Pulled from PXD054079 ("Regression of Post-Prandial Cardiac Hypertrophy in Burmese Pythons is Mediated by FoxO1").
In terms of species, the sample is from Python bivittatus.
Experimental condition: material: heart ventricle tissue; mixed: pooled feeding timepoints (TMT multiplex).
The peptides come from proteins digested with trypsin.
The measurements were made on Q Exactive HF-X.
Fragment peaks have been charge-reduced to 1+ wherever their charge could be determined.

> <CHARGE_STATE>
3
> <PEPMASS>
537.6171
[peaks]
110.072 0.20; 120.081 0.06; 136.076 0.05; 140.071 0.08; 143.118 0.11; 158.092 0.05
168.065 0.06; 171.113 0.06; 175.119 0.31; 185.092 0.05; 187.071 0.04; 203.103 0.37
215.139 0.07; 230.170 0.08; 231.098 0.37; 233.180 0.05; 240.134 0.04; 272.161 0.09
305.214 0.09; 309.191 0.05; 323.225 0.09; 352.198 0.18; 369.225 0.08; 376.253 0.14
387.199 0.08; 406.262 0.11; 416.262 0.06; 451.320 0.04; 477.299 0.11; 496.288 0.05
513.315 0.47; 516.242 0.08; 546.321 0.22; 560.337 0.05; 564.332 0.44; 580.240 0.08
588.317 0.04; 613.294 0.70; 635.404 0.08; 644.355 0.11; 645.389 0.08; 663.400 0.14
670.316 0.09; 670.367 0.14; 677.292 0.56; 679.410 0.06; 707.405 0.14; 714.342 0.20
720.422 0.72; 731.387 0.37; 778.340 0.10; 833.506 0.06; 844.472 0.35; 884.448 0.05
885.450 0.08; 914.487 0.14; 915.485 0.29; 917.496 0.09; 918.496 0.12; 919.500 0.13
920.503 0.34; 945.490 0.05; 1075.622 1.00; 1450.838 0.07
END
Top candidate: [+304.2071]-ATSVGITPEM[+15.9949]ER
P(correct): 99%
Theoretical neutral mass: 1609.8306 Da | Mass error: -0.7 ppm | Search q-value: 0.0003 | Protein: Nebulette isoform X1 (NEBL, A0A9F2NVJ8) | Precursor neutral mass: 1609.829 Da | Residues whose order the peaks leave open: E9-E11
Annotated peaks: 720.422 [b5], 613.294 [y5-CH4SO], 677.292 [y5], 564.332 [b3], 175.119 [y1], 546.321 [b3-H2O], 714.342 [y6-CH4SO], 376.253 [b1], 663.400 [b4], 477.299 [b2], 778.340 [y6], 272.161 [int(GIT)], 305.214 [whole tag], 635.404 [a4], 516.242 [y4-CH4SO], 580.240 [y4], 645.389 [b4-H2O], 387.199 [y3-CH4SO], 833.506 [b6], 884.448 [y8-CH4SO], 158.092 [y1-NH3]